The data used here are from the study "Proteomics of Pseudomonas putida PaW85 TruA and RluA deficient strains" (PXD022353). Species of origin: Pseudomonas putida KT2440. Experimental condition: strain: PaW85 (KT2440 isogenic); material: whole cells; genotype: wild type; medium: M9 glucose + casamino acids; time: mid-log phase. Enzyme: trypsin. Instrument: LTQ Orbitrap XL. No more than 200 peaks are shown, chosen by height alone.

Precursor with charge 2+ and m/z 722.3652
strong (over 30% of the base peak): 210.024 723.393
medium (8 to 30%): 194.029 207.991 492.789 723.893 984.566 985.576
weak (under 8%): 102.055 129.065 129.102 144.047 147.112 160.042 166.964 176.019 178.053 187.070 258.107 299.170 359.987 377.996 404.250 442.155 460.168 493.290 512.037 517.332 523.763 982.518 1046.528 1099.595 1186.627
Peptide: AGESDPQEIIASVK, 0.90
Modifications: none; Chemical formula: C61H102N16O24; Matched intensity: 23%; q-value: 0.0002; Species: Pseudomonas putida; Observed mass: 1442.716 Da; Stretches of unproven order: A1-G2, P6-I9, A11-V13
Labelled peaks:
* 102.055 = immonium E
* 129.065 = b2
* 129.102 = y1-18
* 147.112 = y1
* 258.107 = b3
* 404.250 = y4
* 442.155 = b5-18
* 460.168 = b5
* 492.789 = y9^2
* 493.290 = y9^2 iso1
* 517.332 = y5
* 984.566 = y9
* 985.576 = y9 iso1
* 1099.595 = y10
* 1186.627 = y11